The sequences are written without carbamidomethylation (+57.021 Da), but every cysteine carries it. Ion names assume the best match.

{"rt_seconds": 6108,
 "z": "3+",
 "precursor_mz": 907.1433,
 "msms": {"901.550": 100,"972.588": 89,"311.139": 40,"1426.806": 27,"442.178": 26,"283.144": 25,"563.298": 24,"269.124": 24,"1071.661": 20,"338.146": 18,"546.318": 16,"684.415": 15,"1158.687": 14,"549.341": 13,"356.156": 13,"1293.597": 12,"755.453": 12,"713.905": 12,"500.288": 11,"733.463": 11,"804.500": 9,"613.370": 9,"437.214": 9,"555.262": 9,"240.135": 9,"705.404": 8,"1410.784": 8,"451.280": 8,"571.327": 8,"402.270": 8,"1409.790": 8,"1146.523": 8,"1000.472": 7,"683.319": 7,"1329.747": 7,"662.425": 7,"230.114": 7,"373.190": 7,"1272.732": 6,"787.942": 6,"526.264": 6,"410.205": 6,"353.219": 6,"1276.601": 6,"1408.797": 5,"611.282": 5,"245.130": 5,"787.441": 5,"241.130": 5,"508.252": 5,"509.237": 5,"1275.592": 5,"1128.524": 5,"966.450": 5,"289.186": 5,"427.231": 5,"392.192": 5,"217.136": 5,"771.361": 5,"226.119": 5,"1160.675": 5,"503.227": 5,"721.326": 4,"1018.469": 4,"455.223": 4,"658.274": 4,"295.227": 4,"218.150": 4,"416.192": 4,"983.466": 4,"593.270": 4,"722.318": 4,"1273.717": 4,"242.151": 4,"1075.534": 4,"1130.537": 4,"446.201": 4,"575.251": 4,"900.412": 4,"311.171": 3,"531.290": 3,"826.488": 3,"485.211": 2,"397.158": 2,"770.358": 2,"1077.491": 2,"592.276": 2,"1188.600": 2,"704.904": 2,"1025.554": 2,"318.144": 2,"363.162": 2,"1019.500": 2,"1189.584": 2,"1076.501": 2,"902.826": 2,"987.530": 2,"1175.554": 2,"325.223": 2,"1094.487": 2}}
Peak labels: 217.136 (internal-MI-28) | 218.150 (y2) | 230.114 (internal-TQ) | 240.135 (internal-APA) | 242.151 (internal-IQ) | 245.130 (internal-MI) | 269.124 (internal-PGN) | 283.144 (a2) | 289.186 (y3) | 311.139 (b2) | 311.171 (internal-APAA) | 353.219 (internal-PAAL) | 356.156 (internal-PGNS) | 373.190 (internal-MIQ) | 402.270 (y4) | 416.192 (internal-FPGN) | 442.178 (b3) | 451.280 (y9^2) | 455.223 (internal-PGNSV) | 500.288 (internal-PAALF) | 526.264 (internal-PGNSVA) | 549.341 (y5) | 555.262 (b4) | 571.327 (y12-17^2) | 613.370 (internal-PAALFL) | 662.425 (y6) | 683.319 (b5) | 704.904 (y15-18^2) | 713.905 (y15^2) | 733.463 (y7) | 770.358 (b6) | 787.441 (y16^2) | 787.942 (y16^2 isotope) | 804.500 (y8) | 901.550 (y9) | 972.588 (y10) | 1018.469 (b8) | 1071.661 (y11) | 1128.524 (b9-18) | 1146.523 (b9) | 1158.687 (y12) | 1272.732 (y13) | 1275.592 (b10-18) | 1276.601 (b10-18 isotope) | 1293.597 (b10) | 1329.747 (y14) | 1408.797 (y15-18) | 1409.790 (y15-17) | 1410.784 (y15-17 isotope) | 1426.806 (y15)
Proposed peptide: FYMIQSFTQFPGNSVAPAALFLAAK
Confidence: 0.90
Next best: n/a
Chemical formula: C130H191N29O33S
Theoretical neutral mass: 2718.3880 Da
Backbone bonds with an ion: 21 of 24
From protein: Cyclin-T1 (CCNT1, O60563)
Position in protein: 69-93
Organism: Homo sapiens
Measured neutral mass: 2718.408 Da
Stretches of unproven order: F1-Y2, F7-T8, A24-K25

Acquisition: organism=Homo sapiens. Conditions of this sample: strain: U2OS; treatment: hydroxyurea; time: 2 h; extract: His10-SUMO-2 conjugate purification (denaturing). The digest was prepared with trypsin. Fragmentation: HCD.